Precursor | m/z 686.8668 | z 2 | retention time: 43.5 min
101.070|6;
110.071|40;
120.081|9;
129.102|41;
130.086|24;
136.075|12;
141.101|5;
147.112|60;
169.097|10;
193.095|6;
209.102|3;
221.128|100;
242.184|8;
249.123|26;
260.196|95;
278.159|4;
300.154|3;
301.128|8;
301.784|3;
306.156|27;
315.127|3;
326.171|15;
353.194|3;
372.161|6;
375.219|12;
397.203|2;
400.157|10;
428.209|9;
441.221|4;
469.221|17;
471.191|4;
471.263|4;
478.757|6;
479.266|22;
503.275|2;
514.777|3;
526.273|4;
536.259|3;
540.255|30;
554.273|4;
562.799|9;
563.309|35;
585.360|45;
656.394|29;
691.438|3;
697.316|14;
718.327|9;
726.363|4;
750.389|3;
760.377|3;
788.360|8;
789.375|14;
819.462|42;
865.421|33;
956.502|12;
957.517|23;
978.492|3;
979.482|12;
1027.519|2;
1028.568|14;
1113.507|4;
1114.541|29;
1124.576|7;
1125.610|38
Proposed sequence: TFPAHYAPIDIK - 0.99
Molecular formula: C66H97N15O17
Mass error: +0.3 ppm
Intensity explained: 68%
Cleavages seen: 8 of 11
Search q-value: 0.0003
From protein: Pyrroloquinoline quinone-dependent pyranose dehydrogenase beta-propeller domain-containing protein (SMACR_09305, A0A8S8ZWW0)
Protein positions: 330-341
Measured neutral mass: 1371.719 Da
Order not fixed by the main ion series: T1-F2, P3-A4, P8-I9
Peaks accounted for: y1 +K at 147.112, y2 +I at 260.196, y3 +D at 375.219, y5 +PI at 585.360, y6 +A at 656.394, y7 +Y at 819.462, y8 +H at 956.502, y8^2 at 478.757, y10^2 +PA at 562.799, b2 +TF at 249.123, b5 +PAH at 554.273, b7 +YA at 788.360, y1-H2O at 129.102, y1-NH3 at 130.086, y2-H2O at 242.184, b5-H2O at 536.259, a2 at 221.128, a5 at 526.273, a7 at 760.377, int PA-CO at 141.101, int PA at 169.097, int AH at 209.102, int HY at 301.128, int PAH at 306.156, int PID at 326.171, int APID at 397.203, int PAHY at 469.221, int PAHYA at 540.255, immonium H at 110.071, immonium F at 120.081, immonium Y at 136.075

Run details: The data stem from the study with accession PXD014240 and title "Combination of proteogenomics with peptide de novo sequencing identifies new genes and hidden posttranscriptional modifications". The sample comes from Sordaria macrospora. Recorded for this sample: strain: R19027 (wild type); genotype: wild type; genome: PRJNA391581; material: mycelium; time: 7 days; medium: BMM liquid medium; method: trypsin digestion, pH 8. Digest: trypsin.